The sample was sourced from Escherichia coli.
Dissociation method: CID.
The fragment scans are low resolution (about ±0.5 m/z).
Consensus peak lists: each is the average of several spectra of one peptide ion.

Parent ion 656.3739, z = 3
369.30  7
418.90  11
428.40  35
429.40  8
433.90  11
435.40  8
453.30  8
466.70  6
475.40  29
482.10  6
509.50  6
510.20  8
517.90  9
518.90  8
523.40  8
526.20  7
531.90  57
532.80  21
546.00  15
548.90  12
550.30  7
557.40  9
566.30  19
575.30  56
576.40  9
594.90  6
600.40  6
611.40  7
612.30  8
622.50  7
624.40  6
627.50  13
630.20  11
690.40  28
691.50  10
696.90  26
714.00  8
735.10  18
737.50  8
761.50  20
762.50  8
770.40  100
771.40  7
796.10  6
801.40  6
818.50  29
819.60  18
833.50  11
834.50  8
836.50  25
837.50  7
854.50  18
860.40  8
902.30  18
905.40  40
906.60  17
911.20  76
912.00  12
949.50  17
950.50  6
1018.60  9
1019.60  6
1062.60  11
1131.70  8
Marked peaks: {"y4": 428.40, "y5": 575.30, "y6": 690.40, "y7": 818.50, "y8": 905.40, "y8²⁺": 453.30, "y9": 1018.60, "b5": 510.20, "b6": 624.40, "b7": 737.50, "b7²⁺": 369.30, "b8": 836.50, "b8²⁺": 418.90, "b9": 949.50, "b9²⁺": 475.40, "b10": 1062.60, "b10²⁺": 531.90, "b13²⁺": 696.90, "b14²⁺": 770.40, "b16²⁺": 854.50, "b17²⁺": 911.20, "y7-NH3": 801.40, "b14-H2O²⁺": 761.50, "y5-H2O or y10-H2O²⁺": 557.40, "y10²⁺ or b11-H2O²⁺": 566.30, "y4 13C": 429.40, "y5 13C": 576.40, "y6 13C": 691.50, "y7 13C": 819.60, "b8 13C": 837.50, "y8 13C": 906.60, "b9 13C": 950.50, "y9 13C": 1019.60}
Possible peptides:
1) GARPQNLVLLSQDFPALK (99%)
Mods: none | Cleavages seen: 12 of 17 | From protein: ATP-dependent DNA helicase Rep (rep, P09980) | Taxon: Escherichia coli